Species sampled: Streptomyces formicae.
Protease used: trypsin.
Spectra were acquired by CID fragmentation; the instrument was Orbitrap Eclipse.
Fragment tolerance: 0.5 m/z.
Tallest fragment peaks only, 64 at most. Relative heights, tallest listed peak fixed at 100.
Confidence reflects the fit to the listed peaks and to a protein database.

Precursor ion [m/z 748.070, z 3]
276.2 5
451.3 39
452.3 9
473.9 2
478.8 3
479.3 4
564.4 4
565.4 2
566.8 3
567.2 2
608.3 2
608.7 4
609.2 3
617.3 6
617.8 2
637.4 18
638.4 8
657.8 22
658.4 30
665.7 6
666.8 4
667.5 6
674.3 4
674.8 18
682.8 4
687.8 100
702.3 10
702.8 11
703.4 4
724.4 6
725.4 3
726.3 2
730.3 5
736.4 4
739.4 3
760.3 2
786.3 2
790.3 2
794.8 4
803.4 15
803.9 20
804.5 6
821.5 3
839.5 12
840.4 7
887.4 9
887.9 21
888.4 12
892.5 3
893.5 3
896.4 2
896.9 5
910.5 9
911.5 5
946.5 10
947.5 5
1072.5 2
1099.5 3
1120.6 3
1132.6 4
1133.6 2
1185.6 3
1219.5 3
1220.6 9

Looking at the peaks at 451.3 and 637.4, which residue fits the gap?
The gap equals 186.1 and corresponds to tryptophan (W), which has a residue mass of 186.1.

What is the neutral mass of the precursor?
Using (m/z − 1.00728) × 3, the mass is 2241.188 Da.

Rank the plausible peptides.
[+304.2071]-DGDALGIWTVADSWK[+304.2071] [confident]

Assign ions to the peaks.
y_1 451.3
y_2 637.4
y_3 724.4
y_4 839.5
y_5 910.5
b_7 946.5
b_7^2 473.9
b_8 1132.6
b_8^2 566.8
b_9^2 617.3
b_11^2 702.8
b_13^2 803.4
y_4-18 821.5
y_5-18 892.5
b_10-18^2 657.8
b_14-18^2 887.4
y_1 M+1 452.3
y_2 M+1 638.4
y_3 M+1 725.4
y_4 M+1 840.4
y_5 M+1 911.5
b_7 M+1 947.5
b_8 M+1 1133.6